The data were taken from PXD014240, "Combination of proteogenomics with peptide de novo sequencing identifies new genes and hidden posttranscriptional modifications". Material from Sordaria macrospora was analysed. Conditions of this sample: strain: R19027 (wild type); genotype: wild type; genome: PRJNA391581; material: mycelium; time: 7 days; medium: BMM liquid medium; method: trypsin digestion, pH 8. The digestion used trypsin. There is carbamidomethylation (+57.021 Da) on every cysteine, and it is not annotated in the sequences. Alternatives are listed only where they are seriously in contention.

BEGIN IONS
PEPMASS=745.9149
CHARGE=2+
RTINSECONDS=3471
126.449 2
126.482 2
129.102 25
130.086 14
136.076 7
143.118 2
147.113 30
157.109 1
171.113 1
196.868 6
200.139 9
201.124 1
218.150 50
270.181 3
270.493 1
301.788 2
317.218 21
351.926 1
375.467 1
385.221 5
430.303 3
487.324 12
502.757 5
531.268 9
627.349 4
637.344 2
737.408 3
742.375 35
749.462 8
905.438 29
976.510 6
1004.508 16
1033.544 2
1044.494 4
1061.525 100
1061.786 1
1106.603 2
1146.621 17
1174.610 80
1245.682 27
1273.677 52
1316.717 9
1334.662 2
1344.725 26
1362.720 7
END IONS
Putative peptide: RVELEDYVGLVAK
P(correct): 99%
Alternatives: none close
PTMs: none
Precursor mass error: +0.8 ppm
Bond coverage: 9 of 12
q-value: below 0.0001
Protein's organism: Sordaria macrospora
Order not fixed by the main ion series: R1-E3, L4-E5
Marked peaks: 147.113: y1 | 218.150: y2 | 317.218: y3 | 430.303: y4 | 487.324: y5 | 749.462: y7 | 1106.603: y10 | 385.221: b3 | 627.349: b5 | 742.375: b6 | 905.438: b7 | 1004.508: b8 | 502.757: b8++ | 1061.525: b9 | 531.268: b9++ | 1174.610: b10 | 1273.677: b11 | 637.344: b11++ | 1344.725: b12 | 129.102: y1-H2O | 130.086: y1-NH3 | 200.139: y2-H2O | 201.124: y2-NH3 | 976.510: y9-NH3 | 1316.717: y12-H2O | 1044.494: b9-NH3 | 1146.621: a10 | 1245.682: a11 | 737.408: parent-NH3++ | 143.118: internal-GL-CO | 171.113: internal-GL | 270.181: internal-VGL | 136.076: Y immonium